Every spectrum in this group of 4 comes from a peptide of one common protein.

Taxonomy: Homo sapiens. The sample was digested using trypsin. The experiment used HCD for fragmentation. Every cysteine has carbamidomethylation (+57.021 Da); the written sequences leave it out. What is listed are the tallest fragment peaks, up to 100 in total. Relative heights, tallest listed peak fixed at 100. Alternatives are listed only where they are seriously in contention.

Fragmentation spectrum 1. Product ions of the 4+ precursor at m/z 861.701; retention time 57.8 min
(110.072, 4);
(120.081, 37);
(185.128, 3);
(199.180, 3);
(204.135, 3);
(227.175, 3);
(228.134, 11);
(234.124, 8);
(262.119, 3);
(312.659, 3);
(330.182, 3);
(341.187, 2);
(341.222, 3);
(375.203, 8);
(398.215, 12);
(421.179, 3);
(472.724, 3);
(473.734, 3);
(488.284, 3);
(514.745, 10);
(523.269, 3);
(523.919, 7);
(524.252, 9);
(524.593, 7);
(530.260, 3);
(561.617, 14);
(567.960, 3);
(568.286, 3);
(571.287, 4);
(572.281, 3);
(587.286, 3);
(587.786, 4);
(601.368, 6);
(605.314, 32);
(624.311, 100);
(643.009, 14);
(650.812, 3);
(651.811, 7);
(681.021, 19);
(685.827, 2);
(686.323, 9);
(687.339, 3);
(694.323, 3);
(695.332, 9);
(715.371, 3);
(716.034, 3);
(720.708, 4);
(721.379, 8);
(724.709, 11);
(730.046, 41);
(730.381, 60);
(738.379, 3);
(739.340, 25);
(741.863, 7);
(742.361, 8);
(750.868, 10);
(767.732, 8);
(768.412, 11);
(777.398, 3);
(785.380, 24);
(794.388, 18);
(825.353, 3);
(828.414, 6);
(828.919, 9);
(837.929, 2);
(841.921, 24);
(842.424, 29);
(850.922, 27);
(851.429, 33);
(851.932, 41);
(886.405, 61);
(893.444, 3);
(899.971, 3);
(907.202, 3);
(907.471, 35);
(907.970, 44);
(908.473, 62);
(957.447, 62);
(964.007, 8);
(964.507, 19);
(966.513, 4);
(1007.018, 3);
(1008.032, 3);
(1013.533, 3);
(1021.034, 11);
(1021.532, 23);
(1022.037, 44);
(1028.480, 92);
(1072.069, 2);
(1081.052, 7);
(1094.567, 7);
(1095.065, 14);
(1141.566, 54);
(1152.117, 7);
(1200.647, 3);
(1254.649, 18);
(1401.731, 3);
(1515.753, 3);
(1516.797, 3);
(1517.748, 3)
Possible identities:
- MPTTHQIHVEQSISLLLNFLLAAFDPEGHGK [near certain]
Ion assignments:
204.135	y2 +GK
341.187	y3 +H
398.215	y4 +G
624.311	y6 +PE
312.659	y6²⁺
739.340	y7 +D
886.405	y8 +F
957.447	y9 +A
1028.480	y10 +A
514.745	y10²⁺
1141.566	y11 +L
571.287	y11²⁺
1254.649	y12 +L
1401.731	y13 +F
1515.753	y14 +N
473.734	b8²⁺
523.269	b9²⁺ +V
587.786	b10²⁺ +E
651.811	b11²⁺ +Q
695.332	b12²⁺ +S
851.932	b15²⁺ +ISL
568.286	b15³⁺
908.473	b16²⁺ +L
1022.037	b18²⁺ +LN
1152.117	b20²⁺ +FL
768.412	b20³⁺
686.323	b12-H2O²⁺
899.971	b16-NH3²⁺
1013.533	b18-NH3²⁺
185.128	int. LA
199.180	int. LL-CO
227.175	int. LL
228.134	int. LN
234.124	int. NF-CO
262.119	int. NF
375.203	int. LNF
488.284	int. LLNF
110.072	immonium H
120.081	immonium F

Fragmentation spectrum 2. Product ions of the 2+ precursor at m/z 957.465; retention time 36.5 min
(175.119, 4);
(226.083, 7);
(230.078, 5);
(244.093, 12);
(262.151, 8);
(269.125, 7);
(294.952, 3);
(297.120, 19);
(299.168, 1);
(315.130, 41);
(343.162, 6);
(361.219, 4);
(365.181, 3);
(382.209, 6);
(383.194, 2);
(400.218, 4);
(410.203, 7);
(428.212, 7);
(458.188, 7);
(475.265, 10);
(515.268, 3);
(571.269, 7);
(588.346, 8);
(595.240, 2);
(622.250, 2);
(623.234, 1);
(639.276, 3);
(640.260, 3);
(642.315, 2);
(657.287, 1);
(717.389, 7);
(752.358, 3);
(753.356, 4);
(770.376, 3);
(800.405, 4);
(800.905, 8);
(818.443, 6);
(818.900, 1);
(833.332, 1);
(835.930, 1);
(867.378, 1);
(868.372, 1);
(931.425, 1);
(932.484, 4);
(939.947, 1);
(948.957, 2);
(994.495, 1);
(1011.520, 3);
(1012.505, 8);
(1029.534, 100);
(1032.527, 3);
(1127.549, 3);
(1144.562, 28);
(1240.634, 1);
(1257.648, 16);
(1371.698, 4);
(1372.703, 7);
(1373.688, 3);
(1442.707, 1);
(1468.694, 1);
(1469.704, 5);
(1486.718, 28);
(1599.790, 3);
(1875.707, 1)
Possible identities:
- ENALN[Deamidated]NLDPNTELNVSR [very likely]
- ENALNN[Deamidated]LDPNTELNVSR [long shot]
The site of the modification is ambiguous.
Ion assignments for the first candidate:
175.119	y1 +R
262.151	y2 +S
361.219	y3 +V
475.265	y4 +N
588.346	y5 +L
717.389	y6 +E
818.443	y7 +T
932.484	y8 +N
1029.534	y9 +P
515.268	y9²⁺
1144.562	y10 +D
1257.648	y11 +L
1371.698	y12 +N
1486.718	y13 +N[Deamidated]
1599.790	y14 +L
800.405	y14²⁺
835.930	y15²⁺ +A
244.093	b2 +EN
315.130	b3 +A
428.212	b4 +L
657.287	b6 +N[Deamidated]N
770.376	b7 +L
1011.520	y9-H2O
1012.505	y9-NH3
1127.549	y10-NH3
1240.634	y11-NH3
1468.694	y13-H2O
1469.704	y13-NH3
226.083	b2-H2O
297.120	b3-H2O
410.203	b4-H2O
639.276	b6-H2O
640.260	b6-NH3
752.358	b7-H2O
867.378	b8-H2O
868.372	b8-NH3
400.218	a4
948.957	prec-NH3²⁺
230.078	int. N[Deamidated]N
343.162	int. LN[Deamidated]N
458.188	int. N[Deamidated]NLD
800.905	y14²⁺+i

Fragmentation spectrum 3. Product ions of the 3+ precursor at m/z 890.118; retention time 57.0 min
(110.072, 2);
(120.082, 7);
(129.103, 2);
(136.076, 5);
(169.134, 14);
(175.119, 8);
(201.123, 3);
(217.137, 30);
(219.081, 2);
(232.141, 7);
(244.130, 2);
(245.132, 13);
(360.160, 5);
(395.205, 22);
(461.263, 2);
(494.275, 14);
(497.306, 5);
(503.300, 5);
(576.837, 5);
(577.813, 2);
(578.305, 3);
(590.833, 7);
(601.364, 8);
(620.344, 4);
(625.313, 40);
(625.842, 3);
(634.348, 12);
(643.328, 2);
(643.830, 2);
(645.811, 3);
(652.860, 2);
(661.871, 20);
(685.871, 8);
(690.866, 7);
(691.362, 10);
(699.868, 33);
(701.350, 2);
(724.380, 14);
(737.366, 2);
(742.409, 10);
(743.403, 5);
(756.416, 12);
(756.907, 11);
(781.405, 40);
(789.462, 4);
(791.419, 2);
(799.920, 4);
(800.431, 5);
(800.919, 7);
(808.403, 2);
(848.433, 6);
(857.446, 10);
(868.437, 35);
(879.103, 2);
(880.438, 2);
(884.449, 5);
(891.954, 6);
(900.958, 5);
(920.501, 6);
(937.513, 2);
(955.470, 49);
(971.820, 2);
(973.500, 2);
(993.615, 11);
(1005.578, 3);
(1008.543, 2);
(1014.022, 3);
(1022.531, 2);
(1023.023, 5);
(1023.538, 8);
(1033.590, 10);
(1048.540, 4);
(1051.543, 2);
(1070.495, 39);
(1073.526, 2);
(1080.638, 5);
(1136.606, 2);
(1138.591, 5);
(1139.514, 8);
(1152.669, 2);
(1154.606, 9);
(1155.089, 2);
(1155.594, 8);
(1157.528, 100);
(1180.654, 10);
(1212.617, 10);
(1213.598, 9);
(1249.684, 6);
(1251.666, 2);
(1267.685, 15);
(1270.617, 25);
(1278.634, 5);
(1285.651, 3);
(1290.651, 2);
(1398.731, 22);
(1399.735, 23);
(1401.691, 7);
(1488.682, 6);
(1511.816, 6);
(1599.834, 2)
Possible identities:
- IMDKLRYIFSMISDSSGVMVYGR [near certain]
Ion assignments:
175.119	y1 +R
232.141	y2 +G
395.205	y3 +Y
494.275	y4 +V
625.313	y5 +M
724.380	y6 +V
781.405	y7 +G
868.437	y8 +S
955.470	y9 +S
1070.495	y10 +D
1157.528	y11 +S
1270.617	y12 +I
1488.682	y14 +SM
1155.089	y20²⁺
1212.617	y21²⁺ +D
245.132	b2 +IM
360.160	b3 +D
920.501	b7
1033.590	b8 +I
1180.654	b9 +F
590.833	b9²⁺
1267.685	b10 +S
634.348	b10²⁺
1398.731	b11 +M
699.868	b11²⁺
1511.816	b12 +I
756.416	b12²⁺
799.920	b13²⁺ +S
857.446	b14²⁺ +D
900.958	b15²⁺ +S
1139.514	y11-H2O
1249.684	b10-H2O
625.842	b10-NH3²⁺
690.866	b11-H2O²⁺
691.362	b11-NH3²⁺
791.419	b13-NH3²⁺
848.433	b14-H2O²⁺
891.954	b15-H2O²⁺
217.137	a2
1152.669	a9
884.449	prec-NH3³⁺
201.123	int. IS
219.081	int. SM
244.130	int. DK
120.082	immonium F
136.076	immonium Y
1399.735	b11+i

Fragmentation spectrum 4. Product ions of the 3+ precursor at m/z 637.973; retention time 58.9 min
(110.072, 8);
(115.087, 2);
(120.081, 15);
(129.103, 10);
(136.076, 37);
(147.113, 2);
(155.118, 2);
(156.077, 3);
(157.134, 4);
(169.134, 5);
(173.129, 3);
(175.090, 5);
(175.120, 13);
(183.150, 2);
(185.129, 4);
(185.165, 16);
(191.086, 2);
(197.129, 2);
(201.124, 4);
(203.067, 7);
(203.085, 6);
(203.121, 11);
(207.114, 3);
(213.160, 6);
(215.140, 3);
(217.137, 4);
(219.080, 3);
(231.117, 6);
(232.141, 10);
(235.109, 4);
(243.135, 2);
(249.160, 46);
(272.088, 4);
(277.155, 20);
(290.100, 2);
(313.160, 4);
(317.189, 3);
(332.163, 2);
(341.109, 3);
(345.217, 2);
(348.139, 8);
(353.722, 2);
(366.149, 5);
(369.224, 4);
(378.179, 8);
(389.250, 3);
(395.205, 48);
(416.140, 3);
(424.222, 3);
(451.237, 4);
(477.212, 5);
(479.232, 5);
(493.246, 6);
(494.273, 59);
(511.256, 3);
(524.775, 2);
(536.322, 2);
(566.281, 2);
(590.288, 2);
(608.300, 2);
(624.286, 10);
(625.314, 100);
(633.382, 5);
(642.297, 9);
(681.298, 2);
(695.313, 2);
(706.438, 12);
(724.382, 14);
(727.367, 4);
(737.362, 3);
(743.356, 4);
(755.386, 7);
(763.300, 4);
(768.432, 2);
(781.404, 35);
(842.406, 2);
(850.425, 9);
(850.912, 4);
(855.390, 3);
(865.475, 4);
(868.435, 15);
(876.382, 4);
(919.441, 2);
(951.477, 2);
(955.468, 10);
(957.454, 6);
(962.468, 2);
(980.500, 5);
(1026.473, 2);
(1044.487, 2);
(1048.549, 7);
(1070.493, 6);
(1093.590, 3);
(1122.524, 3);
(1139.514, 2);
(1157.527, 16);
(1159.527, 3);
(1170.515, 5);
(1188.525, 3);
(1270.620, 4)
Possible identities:
- YIFSMISDSSGVMVYGR [near certain]
Ion assignments:
175.120	y1 +R
232.141	y2 +G
395.205	y3 +Y
494.273	y4 +V
625.314	y5 +M
313.160	y5²⁺
724.382	y6 +V
781.404	y7 +G
868.435	y8 +S
955.468	y9 +S
1070.493	y10 +D
1157.527	y11 +S
1270.620	y12 +I
277.155	b2 +YI
424.222	b3 +F
511.256	b4 +S
642.297	b5 +M
755.386	b6 +I
842.406	b7 +S
1188.525	b11
378.179	y3-NH3
850.425	y8-H2O
1139.514	y11-H2O
493.246	b4-H2O
624.286	b5-H2O
1170.515	b11-H2O
249.160	a2
173.129	int. IS-CO
191.086	int. SM-CO
201.124	int. IS
203.067	int. SD
203.121	int. VM-CO
207.114	int. FS-CO
219.080	int. SM
231.117	int. VM
235.109	int. FS
272.088	int. SDS-H2O
290.100	int. SDS
332.163	int. SMI
348.139	int. FSM-H2O
366.149	int. FSM
479.232	int. IFSM
120.081	immonium F
136.076	immonium Y

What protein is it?
Dystrobrevin alpha (DTNA, Q9Y4J8).

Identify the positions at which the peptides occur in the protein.
ENALNNLDPNTELNVSR (64-80), MPTTHQIHVEQSISLLLNFLLAAFDPEGHGK (96-126), IMDKLRYIFSMISDSSGVMVYGR (144-166), YIFSMISDSSGVMVYGR (150-166).

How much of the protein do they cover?
The coverage comes to 71 of 743 residues, or 10%.